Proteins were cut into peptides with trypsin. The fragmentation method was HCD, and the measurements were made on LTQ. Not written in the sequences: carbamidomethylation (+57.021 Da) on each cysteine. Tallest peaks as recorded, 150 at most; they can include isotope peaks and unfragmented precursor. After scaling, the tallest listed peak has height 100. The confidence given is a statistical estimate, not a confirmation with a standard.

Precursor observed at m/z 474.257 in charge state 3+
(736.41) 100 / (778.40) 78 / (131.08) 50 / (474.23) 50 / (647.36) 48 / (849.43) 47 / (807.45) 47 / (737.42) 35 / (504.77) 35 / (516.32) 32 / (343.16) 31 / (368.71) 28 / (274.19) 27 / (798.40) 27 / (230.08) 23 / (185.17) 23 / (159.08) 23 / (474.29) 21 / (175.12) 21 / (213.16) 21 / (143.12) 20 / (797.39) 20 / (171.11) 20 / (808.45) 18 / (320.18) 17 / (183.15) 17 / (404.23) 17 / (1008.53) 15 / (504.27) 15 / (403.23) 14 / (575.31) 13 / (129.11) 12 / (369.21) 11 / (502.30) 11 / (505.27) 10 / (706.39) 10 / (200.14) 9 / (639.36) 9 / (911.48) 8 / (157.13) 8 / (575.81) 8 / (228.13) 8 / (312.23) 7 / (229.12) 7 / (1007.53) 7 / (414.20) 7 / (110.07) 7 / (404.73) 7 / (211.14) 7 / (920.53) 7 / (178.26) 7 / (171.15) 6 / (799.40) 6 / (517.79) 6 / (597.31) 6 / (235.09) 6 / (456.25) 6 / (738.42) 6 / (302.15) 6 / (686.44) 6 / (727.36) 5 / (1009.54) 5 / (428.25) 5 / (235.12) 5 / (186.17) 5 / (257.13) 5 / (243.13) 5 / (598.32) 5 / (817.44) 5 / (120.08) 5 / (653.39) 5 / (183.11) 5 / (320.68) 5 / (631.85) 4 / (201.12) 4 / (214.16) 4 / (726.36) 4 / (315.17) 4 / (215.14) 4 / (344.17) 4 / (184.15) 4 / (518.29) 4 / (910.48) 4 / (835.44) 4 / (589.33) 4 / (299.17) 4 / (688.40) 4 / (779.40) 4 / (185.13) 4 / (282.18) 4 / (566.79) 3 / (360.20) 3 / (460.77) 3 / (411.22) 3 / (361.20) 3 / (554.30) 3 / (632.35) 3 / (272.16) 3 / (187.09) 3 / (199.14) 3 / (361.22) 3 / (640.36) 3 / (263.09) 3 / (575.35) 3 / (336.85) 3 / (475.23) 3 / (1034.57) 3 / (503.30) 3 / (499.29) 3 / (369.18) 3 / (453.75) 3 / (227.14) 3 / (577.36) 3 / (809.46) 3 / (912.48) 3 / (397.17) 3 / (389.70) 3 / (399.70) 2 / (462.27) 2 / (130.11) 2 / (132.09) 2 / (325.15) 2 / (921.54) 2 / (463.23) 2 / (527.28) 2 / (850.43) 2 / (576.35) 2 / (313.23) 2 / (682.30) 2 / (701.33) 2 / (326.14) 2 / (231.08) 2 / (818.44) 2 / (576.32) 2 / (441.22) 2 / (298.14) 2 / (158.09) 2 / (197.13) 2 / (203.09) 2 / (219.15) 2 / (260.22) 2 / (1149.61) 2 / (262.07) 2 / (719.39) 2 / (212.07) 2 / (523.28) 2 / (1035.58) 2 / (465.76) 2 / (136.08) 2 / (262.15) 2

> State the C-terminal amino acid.
R = arginine.

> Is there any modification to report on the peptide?
Modifications to report: none.

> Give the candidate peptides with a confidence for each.
SALDNIAPHVEVR - near certain, 99%

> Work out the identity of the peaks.
110.07 imm H, 131.08 a(2), 132.09 a(2) M+1, 158.09 y(1)-17, 159.08 b(2), 175.12 y(1), 272.16 b(3), 274.19 y(2), 282.18 IAP internal, 299.17 NIA internal, 320.18 y(5)^2+, 320.68 y(5)^2+ M+1, 343.16 LDN internal, 344.17 LDN internal M+1, 360.20 y(6)-17^2+, 368.71 y(6)^2+, 369.18 b(4)-18, 369.21 y(6)^2+ M+1, 403.23 y(3), 404.23 y(7)^2+, 404.73 y(7)^2+ M+1, 414.20 ALDN internal, 456.25 LDNI internal, 460.77 y(8)^2+, 463.23 PHVE internal, 502.30 y(4), 503.30 y(4) M+1, 517.79 y(9)^2+, 518.29 y(9)^2+ M+1, 566.79 y(10)-17^2+, 575.31 y(10)^2+, 575.81 y(10)^2+ M+1, 631.85 y(11)^2+, 632.35 y(11)^2+ M+1, 639.36 y(5), 640.36 y(5) M+1, 719.39 y(6)-17, 736.41 y(6), 737.42 y(6) M+1, 738.42 y(6) M+2, 807.45 y(7), 808.45 y(7) M+1, 809.46 y(7) M+2, 920.53 y(8), 921.54 y(8) M+1, 1034.57 y(9), 1035.58 y(9) M+1, 1149.61 y(10)

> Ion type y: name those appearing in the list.
y1, y2, y3, y4, y5, y6, y7, y8, y9, y10 and y11.

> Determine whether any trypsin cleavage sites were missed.
No, none.